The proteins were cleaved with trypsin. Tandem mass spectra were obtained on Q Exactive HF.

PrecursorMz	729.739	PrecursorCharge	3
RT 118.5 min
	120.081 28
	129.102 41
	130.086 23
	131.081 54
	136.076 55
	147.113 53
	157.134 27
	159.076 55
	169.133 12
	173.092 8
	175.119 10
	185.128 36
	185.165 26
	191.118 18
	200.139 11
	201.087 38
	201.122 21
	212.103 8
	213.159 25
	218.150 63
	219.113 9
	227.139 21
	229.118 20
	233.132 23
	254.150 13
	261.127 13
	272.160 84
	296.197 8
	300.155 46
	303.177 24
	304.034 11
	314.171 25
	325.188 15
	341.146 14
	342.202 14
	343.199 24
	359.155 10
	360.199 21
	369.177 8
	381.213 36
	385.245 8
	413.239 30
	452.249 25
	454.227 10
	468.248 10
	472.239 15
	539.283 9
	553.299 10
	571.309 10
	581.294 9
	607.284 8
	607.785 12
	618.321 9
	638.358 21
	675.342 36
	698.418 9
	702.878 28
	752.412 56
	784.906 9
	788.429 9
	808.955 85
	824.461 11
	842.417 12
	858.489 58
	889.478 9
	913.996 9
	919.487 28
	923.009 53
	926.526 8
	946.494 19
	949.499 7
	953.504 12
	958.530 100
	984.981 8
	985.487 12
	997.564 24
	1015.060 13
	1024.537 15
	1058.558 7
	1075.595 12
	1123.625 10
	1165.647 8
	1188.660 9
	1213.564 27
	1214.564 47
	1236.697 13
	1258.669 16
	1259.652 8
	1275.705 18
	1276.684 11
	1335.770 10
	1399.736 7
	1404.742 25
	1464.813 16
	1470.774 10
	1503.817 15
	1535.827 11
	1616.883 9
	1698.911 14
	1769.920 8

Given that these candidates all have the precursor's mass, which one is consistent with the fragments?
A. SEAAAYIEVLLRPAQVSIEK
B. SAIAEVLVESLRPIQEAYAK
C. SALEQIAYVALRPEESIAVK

B fits best. How many b and y ions does each candidate match? 2 for A, 24 for B and 5 for C.

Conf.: 99%
Marked peaks: [(147.113, "y1"), (218.150, "y2"), (381.213, "y3"), (452.249, "y4"), (581.294, "y5"), (919.487, "y8"), (1075.595, "y9"), (1275.705, "y11"), (638.358, "y11++"), (1404.742, "y12"), (702.878, "y12++"), (1503.817, "y13"), (752.412, "y13++"), (1616.883, "y14"), (808.955, "y14++"), (858.489, "y15++"), (923.009, "y16++"), (958.530, "y17++"), (1015.060, "y18++"), (159.076, "b2"), (272.160, "b3"), (343.199, "b4"), (472.239, "b5"), (571.309, "b6"), (129.102, "y1-H2O"), (130.086, "y1-NH3"), (200.139, "y2-H2O"), (201.122, "y2-NH3"), (1058.558, "y9-NH3"), (1258.669, "y11-NH3"), (913.996, "y16-H2O++"), (254.150, "b3-H2O"), (325.188, "b4-H2O"), (454.227, "b5-H2O"), (553.299, "b6-H2O"), (131.081, "a2"), (157.134, "internal-AI-CO"), (173.092, "internal-AE-CO"), (185.128, "internal-AI"), (185.165, "internal-VL-CO"), (201.087, "internal-AE"), (213.159, "internal-VL"), (229.118, "internal-EV"), (300.155, "internal-AEV"), (314.171, "internal-IAE"), (342.202, "internal-EVL"), (413.239, "internal-IAEV"), (468.248, "internal-PIQE"), (539.283, "internal-PIQEA"), (136.076, "Imm-Y")]